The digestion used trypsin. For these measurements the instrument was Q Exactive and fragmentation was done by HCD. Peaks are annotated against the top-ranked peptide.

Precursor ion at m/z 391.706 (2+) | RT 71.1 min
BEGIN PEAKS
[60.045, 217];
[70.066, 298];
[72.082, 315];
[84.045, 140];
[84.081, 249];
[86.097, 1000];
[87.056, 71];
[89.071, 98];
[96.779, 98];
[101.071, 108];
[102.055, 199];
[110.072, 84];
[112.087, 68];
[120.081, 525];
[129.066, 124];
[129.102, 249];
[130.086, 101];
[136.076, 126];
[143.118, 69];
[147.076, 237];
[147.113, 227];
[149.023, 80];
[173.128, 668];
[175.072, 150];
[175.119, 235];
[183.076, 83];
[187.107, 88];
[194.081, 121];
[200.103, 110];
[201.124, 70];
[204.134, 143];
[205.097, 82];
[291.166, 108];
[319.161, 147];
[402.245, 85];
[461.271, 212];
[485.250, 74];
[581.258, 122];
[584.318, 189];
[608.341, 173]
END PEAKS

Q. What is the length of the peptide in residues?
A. It contains 8 residues.

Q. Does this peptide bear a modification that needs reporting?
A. No, none.

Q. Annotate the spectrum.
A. 147.113 = y1 +K; 291.166 = y3 +GS; 461.271 = y5 +GL; 608.341 = y6 +F; 175.072 = b2 +SS; 129.102 = y1-H2O; 130.086 = y1-NH3; 60.045 = a1; 147.076 = a2; 84.081 = imm. K-NH3; 86.097 = imm. L/I; 120.081 = imm. F

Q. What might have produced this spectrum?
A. SSFGLGSK (fairly confident)

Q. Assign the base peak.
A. m/z 86.097 = imm. L/I; the immonium ion of leucine or isoleucine.